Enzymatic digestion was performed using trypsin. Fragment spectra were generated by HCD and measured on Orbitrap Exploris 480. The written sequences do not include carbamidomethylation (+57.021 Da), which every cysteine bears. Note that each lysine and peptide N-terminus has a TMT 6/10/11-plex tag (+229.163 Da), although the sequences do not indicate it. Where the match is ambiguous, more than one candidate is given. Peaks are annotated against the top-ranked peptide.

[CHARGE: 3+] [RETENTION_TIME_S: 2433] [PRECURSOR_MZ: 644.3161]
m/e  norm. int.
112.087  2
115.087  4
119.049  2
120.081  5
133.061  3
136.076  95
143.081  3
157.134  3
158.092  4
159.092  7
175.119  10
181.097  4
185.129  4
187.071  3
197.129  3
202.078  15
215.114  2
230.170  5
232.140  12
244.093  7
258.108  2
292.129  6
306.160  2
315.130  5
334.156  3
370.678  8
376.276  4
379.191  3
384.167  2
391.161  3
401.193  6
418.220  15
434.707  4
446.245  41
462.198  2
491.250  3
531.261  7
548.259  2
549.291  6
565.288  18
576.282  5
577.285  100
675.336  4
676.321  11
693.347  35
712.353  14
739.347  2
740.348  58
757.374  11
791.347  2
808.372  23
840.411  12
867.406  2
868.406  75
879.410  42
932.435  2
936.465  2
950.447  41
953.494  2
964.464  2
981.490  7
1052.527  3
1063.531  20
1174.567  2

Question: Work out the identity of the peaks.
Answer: 175.12 = y1 +R, 232.14 = y2 +G, 418.22 = y3 +W, 565.29 = y4 +F, 693.35 = y5 +Q, 808.37 = y6 +D, 879.41 = y7 +A, 950.45 = y8 +A, 1063.53 = y9 +L, 446.25 = b2 +TD, 577.29 = b3 +M, 740.35 = b4 +Y, 868.41 = b5 +Q, 981.49 = b6 +L, 1052.53 = b7 +A, 158.09 = y1-NH3, 215.11 = y2-NH3, 401.19 = y3-NH3, 548.26 = y4-NH3, 676.32 = y5-NH3, 791.35 = y6-NH3, 932.44 = y8-H2O, 1174.57 = y10-NH3, 964.46 = b6-NH3, 549.29 = a3, 712.35 = a4, 840.41 = a5, 953.49 = a6, 115.09 = AA-CO internal, 143.08 = AA internal, 157.13 = LA-CO internal, 185.13 = LA internal, 187.07 = AD internal, 244.09 = DQ internal, 258.11 = AAD internal, 292.13 = YQ internal, 306.16 = FW-CO internal, 315.13 = ADQ internal, 334.16 = FW internal, 391.16 = DQF internal, 462.20 = ADQF internal, 112.09 = immonium R-NH3, 120.08 = immonium F, 136.08 = immonium Y, 159.09 = immonium W, 230.17 = cleaved tag

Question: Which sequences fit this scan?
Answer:
1) TDMYQLAADQFWGR: 99%

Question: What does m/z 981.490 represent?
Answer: Assignment for m/z 981.490: b6, i.e. the first 6 residues (TDMYQL), charge 1+.

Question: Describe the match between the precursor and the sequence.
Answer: Against the calculated m/z of 644.3155, the error is +1.0 ppm.